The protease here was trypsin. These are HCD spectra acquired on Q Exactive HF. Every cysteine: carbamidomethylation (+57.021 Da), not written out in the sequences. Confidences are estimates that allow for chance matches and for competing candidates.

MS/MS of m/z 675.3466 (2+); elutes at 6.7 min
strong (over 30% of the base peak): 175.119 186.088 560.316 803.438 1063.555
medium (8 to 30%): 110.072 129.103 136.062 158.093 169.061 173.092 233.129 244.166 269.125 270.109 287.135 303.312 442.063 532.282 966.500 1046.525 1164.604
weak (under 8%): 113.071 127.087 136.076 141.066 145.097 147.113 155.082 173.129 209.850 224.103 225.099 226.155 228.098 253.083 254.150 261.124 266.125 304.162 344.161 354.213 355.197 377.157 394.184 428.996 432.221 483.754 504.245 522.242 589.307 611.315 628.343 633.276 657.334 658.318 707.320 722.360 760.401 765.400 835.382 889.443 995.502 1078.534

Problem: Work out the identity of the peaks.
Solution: 175.119 [y1 +R] | 304.162 [y2 +E] | 432.221 [y3 +Q] | 560.316 [y4 +K] | 803.438 [y6 +KD] | 966.500 [y7 +Y] | 483.754 [y7++] | 1063.555 [y8 +P] | 532.282 [y8++] | 1164.604 [y9 +T] | 186.088 [b2 +NA] | 287.135 [b3 +T] | 1046.525 [b9] | 169.061 [b2-NH3] | 269.125 [b3-H2O] | 270.109 [b3-NH3] | 657.334 [b6-H2O] | 658.318 [b6-NH3] | 158.093 [a2] | 145.097 [int AT-CO] | 155.082 [int AT-H2O] | 173.092 [int AT] | 233.129 [int PY-CO] | 261.124 [int PY] | 504.245 [int PYKD] | 760.401 [int PYKDKQ] | 136.076 [Imm-Y]

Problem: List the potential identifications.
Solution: NATPYKDKQER [very strong]

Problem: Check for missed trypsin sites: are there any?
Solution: Total missed: 2 (after K6 and K8).